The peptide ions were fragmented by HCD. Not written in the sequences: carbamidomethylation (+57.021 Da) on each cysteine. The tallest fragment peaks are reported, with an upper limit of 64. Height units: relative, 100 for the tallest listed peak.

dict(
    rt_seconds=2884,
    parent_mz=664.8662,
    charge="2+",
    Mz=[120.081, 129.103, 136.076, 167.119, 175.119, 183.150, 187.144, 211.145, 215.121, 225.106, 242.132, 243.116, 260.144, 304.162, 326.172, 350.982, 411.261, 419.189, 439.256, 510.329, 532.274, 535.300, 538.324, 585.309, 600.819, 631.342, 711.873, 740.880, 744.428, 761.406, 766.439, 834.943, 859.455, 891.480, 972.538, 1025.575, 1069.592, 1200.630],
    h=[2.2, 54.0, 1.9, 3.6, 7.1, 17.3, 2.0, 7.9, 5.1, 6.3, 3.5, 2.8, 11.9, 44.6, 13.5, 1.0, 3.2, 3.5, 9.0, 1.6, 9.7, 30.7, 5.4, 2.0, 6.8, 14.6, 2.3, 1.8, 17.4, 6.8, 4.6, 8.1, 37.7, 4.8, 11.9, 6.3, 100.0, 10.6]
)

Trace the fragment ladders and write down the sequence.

The precursor, m/z 664.8662 with charge state 2+, has neutral mass 1327.718 Da.

y ladder, read from the C-terminal end, beginning with water plus a proton (19.018):
y1 175.119: +156.101 = R
y2 304.162: +129.043 = E
y3 419.189: +115.027 = D
y4 532.274: +113.085 = L/I
y5 631.342: +99.068 = V
y6 744.428: +113.086 = L/I
y7 859.455: +115.027 = D
y8 972.538: +113.083 = L/I
y9 1069.592: +97.054 = P
y10 1200.630: +131.038 = M
From the final y ion to the full peptide (MH+): 128.10 = K

For the b series, read from the N-terminus and start from a proton (1.007):
b2 260.144: +259.137 = maybe K + M; order not shown
b? 585.309: +325.165 = a gap of unknown composition
b? 1025.575: +440.266 = a gap of unknown composition
Between the last b ion and the whole peptide (MH+ - H2O): 285.14 = maybe E + R, or V + W; order not shown

KMPIDLVIDER matches; calculated mass 1327.717 Da. Telling L from I takes more than these masses.

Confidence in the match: confident
Annotated peaks: y1+ at 175.119; int PI-CO at 183.150; int PI at 211.145; b2-H2O+ at 242.132; b2-NH3+ at 243.116; b2+ at 260.144; y2+ at 304.162; int PID at 326.172; y3+ at 419.189; int PIDL at 439.256; y4+ at 532.274; y9++ at 535.300; int PIDLV at 538.324; b5+ at 585.309; y10++ at 600.819; y5+ at 631.342; y6+ at 744.428; y7+ at 859.455; y8+ at 972.538; b9+ at 1025.575; y9+ at 1069.592; y10+ at 1200.630